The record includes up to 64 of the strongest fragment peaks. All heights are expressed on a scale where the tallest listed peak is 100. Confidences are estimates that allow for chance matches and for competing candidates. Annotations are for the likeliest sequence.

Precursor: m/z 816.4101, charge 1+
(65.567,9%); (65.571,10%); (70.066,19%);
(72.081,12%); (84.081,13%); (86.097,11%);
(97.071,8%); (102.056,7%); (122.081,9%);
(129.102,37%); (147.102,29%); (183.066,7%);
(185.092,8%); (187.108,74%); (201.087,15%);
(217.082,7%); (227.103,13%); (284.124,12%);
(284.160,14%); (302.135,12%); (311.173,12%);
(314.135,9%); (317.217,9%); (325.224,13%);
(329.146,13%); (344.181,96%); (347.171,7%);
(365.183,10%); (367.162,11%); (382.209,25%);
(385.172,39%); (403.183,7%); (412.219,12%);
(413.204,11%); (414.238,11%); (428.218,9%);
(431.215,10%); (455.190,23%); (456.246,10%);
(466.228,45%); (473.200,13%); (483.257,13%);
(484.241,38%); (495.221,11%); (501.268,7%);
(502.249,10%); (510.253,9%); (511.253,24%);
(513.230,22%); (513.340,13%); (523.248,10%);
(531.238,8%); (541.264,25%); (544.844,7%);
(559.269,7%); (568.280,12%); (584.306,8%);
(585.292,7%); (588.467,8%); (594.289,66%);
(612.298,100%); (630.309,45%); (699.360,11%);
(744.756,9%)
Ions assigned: y2 +PA = 187.108, y5 +VGA = 414.238, b2 +AE = 201.087, b3 +T = 302.135, b4 +T = 403.183, b5 +V = 502.249, b6 +G = 559.269, b7 +A = 630.309, b4-H2O = 385.172, b5-H2O = 484.241, b6-H2O = 541.264, b7-H2O = 612.298, ETTV internal = 431.215, Imm-P = 70.066, Imm-V = 72.081, Imm-E = 102.056
Sequences that fit:
- AETTVGAPA | 99%
Molecular formula: C34H57N9O14
Cleavages seen: 6 of 8
From protein: Chitinase-3-like protein 2 (CHI3L2, Q15782)
Location: 278-286
Protein's organism: Homo sapiens
Precursor neutral mass: 815.403 Da

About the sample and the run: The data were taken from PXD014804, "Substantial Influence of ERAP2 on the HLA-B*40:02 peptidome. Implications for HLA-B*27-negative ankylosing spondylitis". The specimen is from Homo sapiens. The analysis was done without digesting the sample with a protease. Instrument and fragmentation method: Q Exactive, HCD.